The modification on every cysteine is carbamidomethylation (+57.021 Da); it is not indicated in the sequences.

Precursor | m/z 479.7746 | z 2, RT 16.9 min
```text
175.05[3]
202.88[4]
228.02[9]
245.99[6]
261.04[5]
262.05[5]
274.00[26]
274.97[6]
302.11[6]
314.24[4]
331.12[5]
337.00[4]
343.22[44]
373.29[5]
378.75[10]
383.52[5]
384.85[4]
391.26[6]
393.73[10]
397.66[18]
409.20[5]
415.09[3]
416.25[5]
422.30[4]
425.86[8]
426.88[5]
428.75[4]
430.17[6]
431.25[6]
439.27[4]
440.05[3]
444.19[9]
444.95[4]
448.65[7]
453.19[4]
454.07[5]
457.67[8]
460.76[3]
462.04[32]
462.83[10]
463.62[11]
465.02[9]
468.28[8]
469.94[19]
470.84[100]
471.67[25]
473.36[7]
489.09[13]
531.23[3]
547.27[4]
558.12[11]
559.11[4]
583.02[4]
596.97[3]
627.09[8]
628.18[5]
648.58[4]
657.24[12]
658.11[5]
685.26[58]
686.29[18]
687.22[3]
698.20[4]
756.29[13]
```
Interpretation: WSGLALGVR
Reliability: good
Monoisotopic mass: 957.5396 Da | Bonds covered: 3 of 8 | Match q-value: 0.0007 | Neutral mass: 957.535 Da
Explained peaks:
* 175.05 = y1
* 245.99 = a2
* 274.00 = b2 or y2
* 343.22 = y7++
* 444.19 = y4
* 470.84 = precursor-H2O++
* 657.24 = a7
* 685.26 = y7 or b7

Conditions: Proteins were proteolysed with trypsin. MS/MS fragmentation: CID. Fragment tolerance: 0.5 m/z.